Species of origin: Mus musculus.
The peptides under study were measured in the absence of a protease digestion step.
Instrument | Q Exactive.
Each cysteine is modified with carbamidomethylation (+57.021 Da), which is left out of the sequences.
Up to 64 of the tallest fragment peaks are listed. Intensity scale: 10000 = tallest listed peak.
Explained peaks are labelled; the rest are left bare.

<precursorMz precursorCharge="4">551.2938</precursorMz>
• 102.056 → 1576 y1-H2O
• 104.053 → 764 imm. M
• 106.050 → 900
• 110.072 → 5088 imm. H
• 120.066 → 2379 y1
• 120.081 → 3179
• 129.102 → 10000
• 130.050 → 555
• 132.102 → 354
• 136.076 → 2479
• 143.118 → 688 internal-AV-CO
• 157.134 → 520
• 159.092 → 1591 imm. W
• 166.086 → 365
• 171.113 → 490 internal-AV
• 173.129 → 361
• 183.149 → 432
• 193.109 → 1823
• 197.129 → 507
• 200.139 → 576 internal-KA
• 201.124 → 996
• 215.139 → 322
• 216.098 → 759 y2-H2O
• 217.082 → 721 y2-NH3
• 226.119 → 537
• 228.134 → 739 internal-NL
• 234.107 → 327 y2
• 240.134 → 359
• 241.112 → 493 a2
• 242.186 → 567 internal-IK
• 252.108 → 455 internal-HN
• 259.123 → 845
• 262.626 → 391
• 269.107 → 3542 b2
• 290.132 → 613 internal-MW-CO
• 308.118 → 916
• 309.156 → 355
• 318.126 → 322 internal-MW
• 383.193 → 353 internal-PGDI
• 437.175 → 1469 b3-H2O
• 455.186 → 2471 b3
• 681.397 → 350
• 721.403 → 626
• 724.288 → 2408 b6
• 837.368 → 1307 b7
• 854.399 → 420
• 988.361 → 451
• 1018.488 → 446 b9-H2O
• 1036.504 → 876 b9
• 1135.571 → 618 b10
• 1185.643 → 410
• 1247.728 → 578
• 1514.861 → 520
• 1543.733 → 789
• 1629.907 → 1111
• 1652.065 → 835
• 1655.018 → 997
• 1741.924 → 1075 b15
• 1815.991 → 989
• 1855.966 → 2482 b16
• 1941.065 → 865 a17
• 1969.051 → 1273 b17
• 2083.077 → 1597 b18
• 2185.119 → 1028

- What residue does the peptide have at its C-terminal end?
  T (threonine).

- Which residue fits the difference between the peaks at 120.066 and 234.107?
  A residue mass of 114.043, that of asparagine (N), matches the observed gap of 114.041.

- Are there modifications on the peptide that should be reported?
  Negative.

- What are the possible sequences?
  HMWPGDIKAVLDKLHNLNT (secure)

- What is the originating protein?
  Pancreatic alpha-amylase 2a5 (Amy2a5, P00688), residues 213 to 231; the same sequence is also encoded elsewhere (other genes: 2).

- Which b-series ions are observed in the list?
  b2, b3, b6, b7, b9, b10, b15, b16, b17 and b18.